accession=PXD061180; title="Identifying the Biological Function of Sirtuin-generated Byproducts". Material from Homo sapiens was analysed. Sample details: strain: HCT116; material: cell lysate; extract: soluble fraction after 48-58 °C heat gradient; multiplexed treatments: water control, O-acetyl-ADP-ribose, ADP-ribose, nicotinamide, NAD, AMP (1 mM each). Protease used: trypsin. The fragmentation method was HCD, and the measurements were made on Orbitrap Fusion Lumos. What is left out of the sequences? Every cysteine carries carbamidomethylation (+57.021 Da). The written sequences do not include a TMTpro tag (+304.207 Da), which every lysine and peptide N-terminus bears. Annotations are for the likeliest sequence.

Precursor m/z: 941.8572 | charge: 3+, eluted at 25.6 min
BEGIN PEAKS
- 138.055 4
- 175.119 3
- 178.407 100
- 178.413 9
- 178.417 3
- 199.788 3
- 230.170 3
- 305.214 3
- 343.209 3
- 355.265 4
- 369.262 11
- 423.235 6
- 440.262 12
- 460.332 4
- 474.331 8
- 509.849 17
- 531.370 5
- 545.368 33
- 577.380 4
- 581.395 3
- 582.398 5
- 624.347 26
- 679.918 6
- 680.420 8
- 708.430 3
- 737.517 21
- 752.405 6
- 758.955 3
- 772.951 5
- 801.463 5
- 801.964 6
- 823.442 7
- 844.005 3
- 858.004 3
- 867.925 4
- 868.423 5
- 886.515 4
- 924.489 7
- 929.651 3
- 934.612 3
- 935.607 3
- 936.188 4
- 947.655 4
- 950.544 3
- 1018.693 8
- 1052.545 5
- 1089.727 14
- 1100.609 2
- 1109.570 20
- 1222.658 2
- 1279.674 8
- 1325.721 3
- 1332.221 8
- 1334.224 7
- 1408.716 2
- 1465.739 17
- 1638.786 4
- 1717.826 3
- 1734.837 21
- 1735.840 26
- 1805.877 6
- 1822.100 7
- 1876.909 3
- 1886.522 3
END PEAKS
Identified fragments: 175.119: y1, 305.214: whole tag, 343.209: y3, 369.262: b1++, 423.235: y4-NH3, 440.262: y4, 474.331: b3++, 509.849: b4++, 545.368: b5++, 624.347: y6, 679.918: b8++, 680.420: b8++ M+1, 708.430: b9++, 737.517: b1, 752.405: y7, 772.951: b10++, 801.463: b11++, 801.964: b11++ M+1, 823.442: y8, 858.004: b12++, 867.925: y18++, 868.423: y18++ M+1, 886.515: b13++, 924.489: y9, 929.651: b3-H2O, 936.188: p-NH3+++, 947.655: b3, 950.544: b14++, 1018.693: b4, 1052.545: y10, 1089.727: b5, 1100.609: b17++, 1109.570: y11, 1222.658: y12, 1279.674: y13, 1408.716: y14, 1465.739: y15, 1717.826: y18-NH3, 1734.837: y18, 1735.840: y18 M+1, 1805.877: y19, 1876.909: y20
First choice: KPLAAPGDGEGLGQTAQPSPPAR
Est. probability: 99%
Modifications: only the fixed ones; Chemical formula: C111[13C]14H205N31[15N]4O38; Monoisotopic mass: 2822.5536 Da; Error: -1.4 ppm; Explained intensity: 66%; From protein: Centrosomal protein of 170 kDa protein B (CEP170B, Q9Y4F5); Location: 811-833; Taxon: Homo sapiens